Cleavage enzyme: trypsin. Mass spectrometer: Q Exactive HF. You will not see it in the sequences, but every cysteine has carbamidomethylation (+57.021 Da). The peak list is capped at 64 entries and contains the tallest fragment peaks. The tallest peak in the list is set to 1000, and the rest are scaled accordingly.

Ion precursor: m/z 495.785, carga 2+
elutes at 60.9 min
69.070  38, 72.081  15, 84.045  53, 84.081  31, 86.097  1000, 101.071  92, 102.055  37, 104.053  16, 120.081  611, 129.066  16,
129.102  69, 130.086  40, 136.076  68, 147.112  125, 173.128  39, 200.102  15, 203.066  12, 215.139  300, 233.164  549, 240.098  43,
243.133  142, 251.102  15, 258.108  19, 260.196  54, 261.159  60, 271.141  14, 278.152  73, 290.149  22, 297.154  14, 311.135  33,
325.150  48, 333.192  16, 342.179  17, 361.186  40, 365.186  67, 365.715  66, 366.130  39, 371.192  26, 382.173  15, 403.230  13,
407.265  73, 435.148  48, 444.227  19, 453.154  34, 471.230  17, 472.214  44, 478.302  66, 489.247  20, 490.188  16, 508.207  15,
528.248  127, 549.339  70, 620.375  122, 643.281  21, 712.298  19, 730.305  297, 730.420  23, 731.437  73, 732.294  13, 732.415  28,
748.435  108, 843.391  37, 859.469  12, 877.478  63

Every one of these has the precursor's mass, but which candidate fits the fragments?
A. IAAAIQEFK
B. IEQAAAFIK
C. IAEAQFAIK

Pick B, IEQAAAFIK. Matched fragment ions of the b and y series: 2 for A, 10 for B and 4 for C.

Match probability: 0.99
Ion assignments: 86.097 (imm(L/I)); 120.081 (imm(F)); 215.139 (a(2)); 243.133 (b(2)); 147.112 (y(1)); 620.375 (y(6)); 748.435 (y(7)); 101.071 (imm(Q)); 407.265 (y(3)); 549.339 (y(5)); 129.102 (y(1)-H2O); 478.302 (y(4)); 877.478 (y(8)); 260.196 (y(2)); 84.045 (imm(E-H2O)); 240.098 (internal EQ-H2O); 130.086 (y(1)-NH3); 361.186 (internal AAAF); 102.055 (imm(E)); 84.081 (imm(K-NH3)); 371.192 (b(3)); 290.149 (internal AAF); 258.108 (internal EQ); 342.179 (internal QAAA); 200.102 (internal QA); 271.141 (internal QAA); 859.469 (y(8)-H2O)
Another precursor seems to contribute: FISDYSMK (2+), giving 261.159 (b(2)); 278.152 (y(2)); 365.186 (y(3)); 528.248 (y(4)); 730.305 (y(6)); 843.391 (y(7))